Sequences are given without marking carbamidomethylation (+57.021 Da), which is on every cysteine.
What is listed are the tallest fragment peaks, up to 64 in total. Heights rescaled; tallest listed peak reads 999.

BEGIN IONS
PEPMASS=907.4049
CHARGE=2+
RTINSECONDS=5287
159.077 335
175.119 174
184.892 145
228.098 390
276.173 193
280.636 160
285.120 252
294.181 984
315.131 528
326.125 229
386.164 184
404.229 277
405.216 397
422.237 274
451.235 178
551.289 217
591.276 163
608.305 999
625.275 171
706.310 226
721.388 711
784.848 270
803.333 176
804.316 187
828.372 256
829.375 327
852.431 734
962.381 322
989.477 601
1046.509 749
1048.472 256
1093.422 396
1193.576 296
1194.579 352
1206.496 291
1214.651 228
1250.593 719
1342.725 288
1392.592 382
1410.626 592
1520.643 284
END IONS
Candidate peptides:
1) ASSGTCGFGHMLGEQFK (prob. 99%)
PTMs: only the fixed ones
Molecular formula: C77H116N22O25S2
Monoisotopic mass: 1812.7923 Da
Backbone bonds with an ion: 13 of 16
Species: Cupriavidus metallidurans
Precursor neutral mass: 1812.795 Da
Residues whose order the peaks leave open: A1-S2, G4-T5, F16-K17
Fragment annotation: 159.077 (b2), 228.098 (b3-H2O), 276.173 (y2-H2O), 285.120 (b4-H2O), 294.181 (y2), 315.131 (int GEQ), 386.164 (b5-H2O), 404.229 (y3-H2O), 405.216 (y3-NH3), 422.237 (y3), 551.289 (y4), 591.276 (y5-NH3), 608.305 (y5), 721.388 (y6), 784.848 (y14++), 828.372 (y15++), 852.431 (y7), 962.381 (b10), 989.477 (y8), 1046.509 (y9), 1093.422 (b11), 1193.576 (y10), 1194.579 (y10 M+1), 1206.496 (b12), 1250.593 (y11), 1392.592 (b14), 1410.626 (y12), 1520.643 (b15)

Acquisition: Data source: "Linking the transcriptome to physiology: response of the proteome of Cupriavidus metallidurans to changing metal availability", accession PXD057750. organism=Cupriavidus metallidurans CH34. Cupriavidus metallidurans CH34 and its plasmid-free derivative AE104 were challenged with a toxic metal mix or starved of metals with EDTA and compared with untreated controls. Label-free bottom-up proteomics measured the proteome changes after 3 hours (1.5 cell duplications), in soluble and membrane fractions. The sample: medium: Tris-buffered mineral salt medium with sodium gluconate. Proteolysis was carried out with trypsin. Spectra were recorded on Orbitrap Exploris 480 using HCD fragmentation.